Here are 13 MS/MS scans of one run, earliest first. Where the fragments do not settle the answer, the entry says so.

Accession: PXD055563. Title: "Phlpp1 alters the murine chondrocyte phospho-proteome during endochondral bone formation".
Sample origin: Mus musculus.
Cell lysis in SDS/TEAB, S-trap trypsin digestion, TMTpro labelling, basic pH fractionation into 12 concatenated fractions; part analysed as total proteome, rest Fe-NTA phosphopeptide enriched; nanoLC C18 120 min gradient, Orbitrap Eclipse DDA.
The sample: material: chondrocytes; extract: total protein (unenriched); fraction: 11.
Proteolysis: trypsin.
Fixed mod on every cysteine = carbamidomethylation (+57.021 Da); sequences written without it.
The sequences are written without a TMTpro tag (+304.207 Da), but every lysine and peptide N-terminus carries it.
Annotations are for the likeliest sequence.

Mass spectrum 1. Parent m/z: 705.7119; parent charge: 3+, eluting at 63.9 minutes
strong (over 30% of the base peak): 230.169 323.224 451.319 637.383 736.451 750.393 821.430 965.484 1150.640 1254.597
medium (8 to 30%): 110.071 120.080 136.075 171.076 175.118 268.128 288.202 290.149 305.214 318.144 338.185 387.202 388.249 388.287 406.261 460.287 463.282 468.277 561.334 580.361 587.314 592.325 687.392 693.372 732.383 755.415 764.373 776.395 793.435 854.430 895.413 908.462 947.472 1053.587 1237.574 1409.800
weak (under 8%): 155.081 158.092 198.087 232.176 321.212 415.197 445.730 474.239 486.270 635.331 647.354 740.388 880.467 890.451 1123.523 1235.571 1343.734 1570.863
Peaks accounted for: 451.319 y1+, 580.361 y2+, 637.383 y3+, 736.451 y4+, 1053.587 y7+, 1150.640 y8+, 406.261 b1+, 463.282 b2+, 592.325 b3+, 693.372 b4+, 750.393 b5+, 821.430 b6+, 908.462 b7+, 965.484 b8+, 732.383 b5-H2O+, 890.451 b7-H2O+, 947.472 b8-H2O+, 793.435 a6+, 880.467 a7+, 155.081 internal GP, 171.076 internal P[Oxidation]G, 268.128 internal GPP[Oxidation], 318.144 internal P[Oxidation]GF, 415.197 internal PP[Oxidation]GF, 120.080 imm F, 305.214 intact tag
Putative peptide: TGETGASGPP[Oxidation]GFVGEK
Conf.: leaning
Next best: n/a

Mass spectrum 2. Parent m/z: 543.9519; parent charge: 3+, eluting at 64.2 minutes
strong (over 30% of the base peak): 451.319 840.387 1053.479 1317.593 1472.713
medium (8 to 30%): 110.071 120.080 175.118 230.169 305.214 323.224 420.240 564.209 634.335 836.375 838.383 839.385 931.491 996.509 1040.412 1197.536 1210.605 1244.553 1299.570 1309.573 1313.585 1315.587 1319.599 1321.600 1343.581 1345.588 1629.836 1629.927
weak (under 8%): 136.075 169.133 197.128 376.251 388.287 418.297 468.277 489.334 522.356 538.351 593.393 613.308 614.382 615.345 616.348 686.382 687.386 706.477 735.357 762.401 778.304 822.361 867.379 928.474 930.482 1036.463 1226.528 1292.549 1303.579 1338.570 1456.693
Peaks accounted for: none
Putative peptide: no confident match

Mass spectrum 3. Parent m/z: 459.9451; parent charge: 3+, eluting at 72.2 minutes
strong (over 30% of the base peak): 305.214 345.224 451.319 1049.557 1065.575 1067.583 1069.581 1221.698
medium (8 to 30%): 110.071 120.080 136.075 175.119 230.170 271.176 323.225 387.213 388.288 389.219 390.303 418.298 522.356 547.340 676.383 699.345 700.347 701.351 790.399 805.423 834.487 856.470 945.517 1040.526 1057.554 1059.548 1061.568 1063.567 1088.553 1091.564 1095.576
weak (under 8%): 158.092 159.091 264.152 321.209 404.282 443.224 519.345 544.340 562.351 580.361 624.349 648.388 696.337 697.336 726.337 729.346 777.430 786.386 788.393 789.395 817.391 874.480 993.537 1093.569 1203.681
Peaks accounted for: 451.319 y1+, 522.356 y2+, 418.298 b1+, 519.345 b2+, 856.470 b5+, 390.303 a1+, 305.214 intact tag
Putative peptide: ITSLDAK plus a sodium ion in place of a proton (+21.982 Da), site not determined
Conf.: tentative
Next best: n/a

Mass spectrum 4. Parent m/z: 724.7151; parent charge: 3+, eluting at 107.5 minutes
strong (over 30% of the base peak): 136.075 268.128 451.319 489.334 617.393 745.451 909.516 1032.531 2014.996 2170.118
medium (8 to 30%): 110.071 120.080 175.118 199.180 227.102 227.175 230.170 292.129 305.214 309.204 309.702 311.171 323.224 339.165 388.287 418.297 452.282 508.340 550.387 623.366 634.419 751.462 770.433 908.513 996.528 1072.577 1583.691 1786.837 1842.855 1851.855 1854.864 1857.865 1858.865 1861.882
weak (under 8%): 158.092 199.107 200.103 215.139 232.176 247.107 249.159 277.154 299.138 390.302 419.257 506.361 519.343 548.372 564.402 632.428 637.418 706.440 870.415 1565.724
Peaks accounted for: none
Putative peptide: no reliable match

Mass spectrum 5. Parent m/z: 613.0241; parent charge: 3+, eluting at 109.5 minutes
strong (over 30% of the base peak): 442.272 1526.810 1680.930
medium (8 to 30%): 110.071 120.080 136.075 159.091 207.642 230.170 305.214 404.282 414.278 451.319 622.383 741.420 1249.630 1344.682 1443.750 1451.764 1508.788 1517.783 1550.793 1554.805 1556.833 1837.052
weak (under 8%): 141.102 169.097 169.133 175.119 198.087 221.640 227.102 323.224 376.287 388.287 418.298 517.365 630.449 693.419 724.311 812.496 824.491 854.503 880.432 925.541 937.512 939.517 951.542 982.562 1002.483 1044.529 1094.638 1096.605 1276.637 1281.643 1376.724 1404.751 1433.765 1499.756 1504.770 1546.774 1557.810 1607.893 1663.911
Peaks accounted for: 451.319 y1+, 404.282 b1+, 517.365 b2+, 630.449 b3+, 1094.638 b7+, 376.287 a1+, 1837.052 prec+, 136.075 imm Y, 305.214 intact tag
Putative peptide: VLLLVDDEYK and a sodium ion in place of a proton (+21.982 Da), position not fixed by the fragments
Conf.: tentative
Next best: n/a

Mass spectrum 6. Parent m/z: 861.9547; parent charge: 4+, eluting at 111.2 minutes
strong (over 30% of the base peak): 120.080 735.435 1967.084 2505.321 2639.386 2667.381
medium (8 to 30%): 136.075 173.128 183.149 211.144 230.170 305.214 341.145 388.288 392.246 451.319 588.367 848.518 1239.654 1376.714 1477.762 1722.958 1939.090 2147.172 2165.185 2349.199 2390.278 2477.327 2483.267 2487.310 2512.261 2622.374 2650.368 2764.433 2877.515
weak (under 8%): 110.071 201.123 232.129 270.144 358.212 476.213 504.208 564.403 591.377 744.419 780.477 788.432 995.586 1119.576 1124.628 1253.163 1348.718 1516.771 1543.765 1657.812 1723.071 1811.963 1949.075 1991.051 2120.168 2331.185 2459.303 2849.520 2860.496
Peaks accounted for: 232.129 y2+, 392.246 b1+, 588.367 b3+, 735.435 b4+, 848.518 b5+, 995.586 b6+, 1124.628 b7+, 1239.654 b8+, 1376.714 b9+, 1477.762 b10+, 1967.084 b12+, 2165.185 b14+, 2505.321 b17+, 1253.163 b17++, 1516.771 b11-H2O+, 1949.075 b12-H2O+, 2147.172 b14-H2O+, 2487.310 b17-H2O+, 2650.368 b18-H2O+, 2860.496 b20-H2O+, 1348.718 a9+, 1939.090 a12+, 2477.327 a17+, 173.128 internal TV-CO, 183.149 internal PL-CO, 201.123 internal TV, 211.144 internal PL, 341.145 internal PEN, 358.212 internal PLF, 504.208 internal PENY, 591.377 internal TGK, 110.071 imm H, 120.080 imm F, 136.075 imm Y, 305.214 intact tag
Putative peptide: SPVFLFEDHTGKPTPENYPLFSTVN
Conf.: confident
Next best: n/a
Modified residues: only the fixed ones; Calculated mass: 3443.7899 Da

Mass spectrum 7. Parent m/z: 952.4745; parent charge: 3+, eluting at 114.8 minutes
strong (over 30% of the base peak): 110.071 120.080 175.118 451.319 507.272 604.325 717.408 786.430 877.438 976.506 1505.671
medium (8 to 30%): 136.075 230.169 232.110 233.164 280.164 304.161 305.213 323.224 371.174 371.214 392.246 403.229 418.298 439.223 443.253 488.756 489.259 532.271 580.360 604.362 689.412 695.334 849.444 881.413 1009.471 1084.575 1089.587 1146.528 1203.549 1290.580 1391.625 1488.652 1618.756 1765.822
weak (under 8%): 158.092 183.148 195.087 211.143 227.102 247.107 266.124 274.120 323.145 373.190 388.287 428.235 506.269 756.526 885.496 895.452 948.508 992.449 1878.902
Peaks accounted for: 175.118 y1+, 304.161 y2+, 403.229 y3+, 532.271 y4+, 695.334 y5+, 881.413 y6+, 1009.471 y7+, 1146.528 y8+, 1203.549 y9+, 1290.580 y10+, 1391.625 y11+, 1505.671 y12+, 1618.756 y13+, 1765.822 y14+, 1878.902 y15+, 392.246 b1+, 507.272 b2+, 604.325 b3+, 717.408 b4+, 877.438 b5+, 976.506 b6+, 1089.587 b7+, 158.092 y1-NH3+, 992.449 y7-NH3+, 1488.652 y12-NH3+, 489.259 b2-H2O+, 689.412 a4+, 849.444 a5+, 948.508 a6+, 183.148 internal PL-CO, 195.087 internal GH, 211.143 internal PL, 266.124 internal HQ, 274.120 internal LC, 323.145 internal GHQ, 371.174 internal PLC, 373.190 internal LCV, 110.071 imm H, 120.080 imm F, 136.075 imm Y, 305.213 intact tag
Putative peptide: SDPLCVLFLNTSGHQWYEVER as its M+1 isotope
Conf.: confident
Next best: n/a
Modified residues: only the fixed ones; Calculated mass: 2853.4081 Da

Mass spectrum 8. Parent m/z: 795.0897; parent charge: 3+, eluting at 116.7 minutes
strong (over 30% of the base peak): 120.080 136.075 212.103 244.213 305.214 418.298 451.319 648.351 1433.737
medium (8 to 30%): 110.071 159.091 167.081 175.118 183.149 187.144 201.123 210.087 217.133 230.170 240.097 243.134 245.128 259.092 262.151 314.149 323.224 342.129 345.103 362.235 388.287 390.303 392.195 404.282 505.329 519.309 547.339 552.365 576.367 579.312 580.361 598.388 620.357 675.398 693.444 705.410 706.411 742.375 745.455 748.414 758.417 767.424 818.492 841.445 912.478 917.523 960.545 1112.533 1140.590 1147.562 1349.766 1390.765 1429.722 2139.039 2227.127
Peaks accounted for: 175.118 y1+, 262.151 y2+, 1112.533 y9+, 418.298 b1+, 547.339 b2+, 675.398 b3+, 917.523 b5+, 390.303 a1+, 110.071 imm H, 305.214 intact tag
Putative peptide: IEQLEQLLEENHDIISR
Conf.: tentative
Next best: n/a

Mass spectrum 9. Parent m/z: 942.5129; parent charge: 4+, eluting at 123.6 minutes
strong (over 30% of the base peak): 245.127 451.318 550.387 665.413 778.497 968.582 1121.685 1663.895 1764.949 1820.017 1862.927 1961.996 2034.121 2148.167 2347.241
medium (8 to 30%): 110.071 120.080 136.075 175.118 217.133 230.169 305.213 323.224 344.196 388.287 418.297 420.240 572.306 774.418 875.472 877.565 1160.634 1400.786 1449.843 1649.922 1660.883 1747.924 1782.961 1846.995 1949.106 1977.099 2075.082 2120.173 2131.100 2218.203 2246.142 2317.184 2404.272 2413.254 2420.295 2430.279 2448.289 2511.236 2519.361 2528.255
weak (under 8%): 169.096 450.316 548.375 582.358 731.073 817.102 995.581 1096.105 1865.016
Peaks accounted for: 451.318 y1+, 550.387 y2+, 665.413 y3+, 778.497 y4+, 877.565 y5+, 1121.685 y7+, 418.297 b1+, 774.418 b10++, 1862.927 b13+, 1961.996 b14+, 2075.082 b15+, 2246.142 b17+, 2317.184 b18+, 968.582 b6-H3PO4+, 1449.843 b10-H3PO4+, 1649.922 b12-H3PO4+, 1764.949 b13-H3PO4+, 1977.099 b15-H3PO4+, 2034.121 b16-H3PO4+, 2148.167 b17-H3PO4+, 217.133 internal PF-CO, 245.127 internal PF, 344.196 internal VPF, 572.306 internal PFVLD, 120.080 imm F, 305.213 intact tag
Putative peptide: IERPVS[Phospho]PLRDAEDVLGNAETVPFVLDVK
Conf.: fairly confident
Next best: n/a
Modified residues: phosphorylation on S6; Calculated mass: 3766.0203 Da

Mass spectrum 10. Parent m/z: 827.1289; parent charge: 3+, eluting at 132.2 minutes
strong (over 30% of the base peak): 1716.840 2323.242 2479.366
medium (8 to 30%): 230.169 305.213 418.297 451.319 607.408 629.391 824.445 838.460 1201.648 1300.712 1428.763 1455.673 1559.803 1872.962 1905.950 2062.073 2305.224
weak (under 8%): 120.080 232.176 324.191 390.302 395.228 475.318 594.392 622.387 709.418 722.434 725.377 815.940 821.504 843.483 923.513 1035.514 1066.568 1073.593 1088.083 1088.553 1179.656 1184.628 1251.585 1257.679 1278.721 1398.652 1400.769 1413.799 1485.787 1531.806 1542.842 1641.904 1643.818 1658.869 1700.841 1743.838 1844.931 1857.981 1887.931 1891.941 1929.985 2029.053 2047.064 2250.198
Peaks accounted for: none
Putative peptide: no peptide assigned

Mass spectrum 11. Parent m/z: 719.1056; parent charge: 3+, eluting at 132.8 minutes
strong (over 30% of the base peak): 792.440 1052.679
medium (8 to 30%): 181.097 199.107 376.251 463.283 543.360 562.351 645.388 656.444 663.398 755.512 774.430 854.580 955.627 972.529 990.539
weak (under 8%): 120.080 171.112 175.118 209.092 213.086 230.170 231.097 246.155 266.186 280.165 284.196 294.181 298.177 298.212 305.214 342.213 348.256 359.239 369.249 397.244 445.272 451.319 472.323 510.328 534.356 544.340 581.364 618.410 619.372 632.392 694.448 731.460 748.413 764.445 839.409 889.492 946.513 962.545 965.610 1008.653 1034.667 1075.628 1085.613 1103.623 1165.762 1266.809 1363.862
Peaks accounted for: 175.118 y1+, 246.155 y2+, 359.239 y3+, 472.323 y4+, 543.360 y5+, 656.444 y6+, 755.512 y7+, 854.580 y8+, 955.627 y9+, 1052.679 y10+, 1165.762 y11+, 1266.809 y12+, 1363.862 y13+, 376.251 b1+, 463.283 b2+, 562.351 b3+, 663.398 b4+, 792.440 b5+, 889.492 b6+, 990.539 b7+, 1103.623 b8+, 342.213 y3-NH3+, 1034.667 y10-H2O+, 445.272 b2-H2O+, 544.340 b3-H2O+, 645.388 b4-H2O+, 774.430 b5-H2O+, 972.529 b7-H2O+, 1085.613 b8-H2O+, 348.256 a1+, 534.356 a3+, 764.445 a5+, 962.545 a7+, 1075.628 a8+, 171.112 internal PT-CO, 181.097 internal PT-H2O, 199.107 internal PT, 213.086 internal TE-H2O, 231.097 internal TE, 280.165 internal PTV-H2O, 284.196 internal VLA, 298.177 internal PTV, 298.212 internal LAI, 369.249 internal AILA, 397.244 internal PTVV, 510.328 internal PTVVL, 581.364 internal PTVVLA, 305.214 intact tag
Putative peptide: ASVTEPTLPTVVLAILAR
Conf.: confident
Next best: n/a
Modified residues: only the fixed ones; Calculated mass: 2154.2948 Da

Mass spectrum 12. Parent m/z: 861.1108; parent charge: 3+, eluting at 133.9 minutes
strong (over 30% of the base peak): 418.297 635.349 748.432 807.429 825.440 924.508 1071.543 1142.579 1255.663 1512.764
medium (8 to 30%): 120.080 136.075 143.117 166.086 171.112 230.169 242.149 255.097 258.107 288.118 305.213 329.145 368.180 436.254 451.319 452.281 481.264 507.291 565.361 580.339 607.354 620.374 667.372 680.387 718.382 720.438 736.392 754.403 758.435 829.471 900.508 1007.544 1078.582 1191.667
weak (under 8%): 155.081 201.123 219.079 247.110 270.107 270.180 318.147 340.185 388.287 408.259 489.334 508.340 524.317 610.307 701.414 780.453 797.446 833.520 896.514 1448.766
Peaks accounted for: 166.086 y1+, 452.281 b1+, 580.339 b2+, 667.372 b3+, 754.403 b4+, 825.440 b5+, 924.508 b6+, 1071.543 b7+, 1142.579 b8+, 1255.663 b9+, 1512.764 b11+, 736.392 b4-H2O+, 807.429 b5-H2O+, 1007.544 b7-CH4SO+, 1078.582 b8-CH4SO+, 1191.667 b9-CH4SO+, 1448.766 b11-CH4SO+, 797.446 a5+, 896.514 a6+, 143.117 internal AV-CO, 171.112 internal AV, 219.079 internal M[Oxidation]A, 242.149 internal LQ, 247.110 internal VM[Oxidation], 258.107 internal QE, 270.107 internal EAS-H2O, 270.180 internal LVG, 288.118 internal EAS, 318.147 internal AVM[Oxidation], 329.145 internal QEA, 120.080 imm F, 136.075 imm Y, 305.213 intact tag
Putative peptide: FQSSAVM[Oxidation]ALQEASEAYLVGLF
Conf.: confident
Next best: n/a
Modified residues: oxidation on M7; Calculated mass: 2580.3106 Da

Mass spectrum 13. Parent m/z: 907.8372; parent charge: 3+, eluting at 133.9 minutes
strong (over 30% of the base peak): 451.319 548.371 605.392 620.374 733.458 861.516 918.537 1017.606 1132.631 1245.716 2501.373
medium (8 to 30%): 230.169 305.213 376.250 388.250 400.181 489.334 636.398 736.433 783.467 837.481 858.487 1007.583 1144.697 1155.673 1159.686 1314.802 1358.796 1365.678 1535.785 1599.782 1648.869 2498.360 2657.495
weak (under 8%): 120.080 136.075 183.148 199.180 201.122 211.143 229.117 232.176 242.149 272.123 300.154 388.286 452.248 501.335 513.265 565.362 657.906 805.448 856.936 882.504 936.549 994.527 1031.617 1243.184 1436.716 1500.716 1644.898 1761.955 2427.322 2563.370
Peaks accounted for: none
Putative peptide: unknown